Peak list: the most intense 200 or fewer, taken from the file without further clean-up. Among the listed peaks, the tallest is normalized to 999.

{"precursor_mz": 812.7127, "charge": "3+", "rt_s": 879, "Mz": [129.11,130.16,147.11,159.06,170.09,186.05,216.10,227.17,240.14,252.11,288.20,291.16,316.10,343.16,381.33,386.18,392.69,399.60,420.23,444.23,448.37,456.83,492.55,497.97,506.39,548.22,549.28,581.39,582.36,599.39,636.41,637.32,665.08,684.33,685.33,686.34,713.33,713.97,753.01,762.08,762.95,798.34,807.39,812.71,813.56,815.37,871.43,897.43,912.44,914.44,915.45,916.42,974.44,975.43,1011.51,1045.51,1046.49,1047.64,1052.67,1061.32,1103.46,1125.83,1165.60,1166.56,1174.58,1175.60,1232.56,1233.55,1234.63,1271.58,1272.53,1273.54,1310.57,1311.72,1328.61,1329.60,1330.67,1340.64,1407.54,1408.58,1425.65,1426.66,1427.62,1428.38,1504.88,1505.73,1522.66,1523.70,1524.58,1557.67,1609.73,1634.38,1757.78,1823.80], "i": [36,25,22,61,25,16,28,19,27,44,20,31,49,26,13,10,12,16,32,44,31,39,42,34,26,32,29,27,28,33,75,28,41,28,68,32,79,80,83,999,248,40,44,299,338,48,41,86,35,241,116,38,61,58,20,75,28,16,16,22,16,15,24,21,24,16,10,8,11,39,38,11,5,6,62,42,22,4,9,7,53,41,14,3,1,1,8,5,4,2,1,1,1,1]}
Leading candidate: WEQKENVPPGPEACSVHQEGSK
Assignment confidence: 99%
Competing matches: none close
Mods: none; Calculated mass: 2435.1176 Da; Error: -0.5 ppm; Intensity explained: 59%; Neutral mass: 2435.116 Da; Residues the ladder does not order: W1-E2, K4-N6, S15-V16, G20-S21
Peaks accounted for: 129.11 (y1-H2O), 147.11 (y1), 216.10 (y2-H2O), 291.16 (y3), 316.10 (b2), 343.16 (y6++), 420.23 (y4), 444.23 (b3), 506.39 (b8++), 548.22 (y5), 636.41 (y12++), 684.33 (b5-NH3), 685.33 (y6), 686.34 (y6 isotope), 713.33 (y14++), 753.01 (y15-H2O++), 762.08 (y15++), 798.34 (b6-NH3), 815.37 (b6), 871.43 (y8), 897.43 (b7-NH3), 914.44 (b7), 915.45 (b7 isotope), 974.44 (y9), 1011.51 (b8), 1045.51 (y10), 1046.49 (y10 isotope), 1165.60 (b10), 1166.56 (b10 isotope), 1174.58 (y11), 1175.60 (y11 isotope), 1271.58 (y12), 1272.53 (y12 isotope), 1328.61 (y13), 1329.60 (y13 isotope), 1425.65 (y14), 1426.66 (y14 isotope), 1522.66 (y15), 1523.70 (y15 isotope)

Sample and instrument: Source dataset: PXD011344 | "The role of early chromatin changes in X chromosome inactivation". The sample was sourced from Mus musculus. Protein cleavage by trypsin. Which instrument and fragmentation? Orbitrap Fusion and HCD. Fragment tolerance: 0.5 m/z.